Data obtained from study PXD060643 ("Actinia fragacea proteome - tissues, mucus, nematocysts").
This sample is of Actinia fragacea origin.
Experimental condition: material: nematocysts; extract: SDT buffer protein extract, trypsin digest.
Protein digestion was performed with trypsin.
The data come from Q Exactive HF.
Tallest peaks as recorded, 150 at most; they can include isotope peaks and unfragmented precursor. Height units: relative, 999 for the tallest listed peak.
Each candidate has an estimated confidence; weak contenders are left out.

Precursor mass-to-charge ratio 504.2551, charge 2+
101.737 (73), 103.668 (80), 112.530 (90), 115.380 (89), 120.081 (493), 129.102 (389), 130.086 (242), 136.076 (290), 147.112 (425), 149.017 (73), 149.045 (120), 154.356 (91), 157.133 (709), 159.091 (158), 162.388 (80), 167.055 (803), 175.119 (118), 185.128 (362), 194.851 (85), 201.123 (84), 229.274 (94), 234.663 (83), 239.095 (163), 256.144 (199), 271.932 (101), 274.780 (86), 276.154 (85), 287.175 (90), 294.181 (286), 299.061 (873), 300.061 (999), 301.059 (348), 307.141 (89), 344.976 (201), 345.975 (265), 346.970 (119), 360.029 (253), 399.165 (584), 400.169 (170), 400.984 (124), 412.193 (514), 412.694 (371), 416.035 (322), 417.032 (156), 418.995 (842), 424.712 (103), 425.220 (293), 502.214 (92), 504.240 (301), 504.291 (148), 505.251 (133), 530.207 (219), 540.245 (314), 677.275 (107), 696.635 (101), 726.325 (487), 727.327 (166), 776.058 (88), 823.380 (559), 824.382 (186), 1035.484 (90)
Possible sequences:
#1 IAPWDMFK | almost certain, 99%
Formula: C49H70N10O11S
Matched intensity: 45%
Bonds covered: 6 of 7
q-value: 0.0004
Source protein: Cysteine--tRNA ligase, cytoplasmic (LOC116294167, A0A6P8HY84)
Position in protein: 711-718
Precursor neutral mass: 1006.496 Da
Identified fragments: y1 147.112, y2 294.181, y3 425.220, y4 540.245, y5 726.325, y6 823.380, y6^2 412.193, b2 185.128, y1-H2O 129.102, y1-NH3 130.086, a2 157.133, internal PWD 399.165, internal PWDM 530.207, internal PWDMF 677.275, immonium F 120.081, immonium W 159.091, internal PWD M+1 400.169, y6^2 M+1 412.694, y5 M+1 727.327, y6 M+1 824.382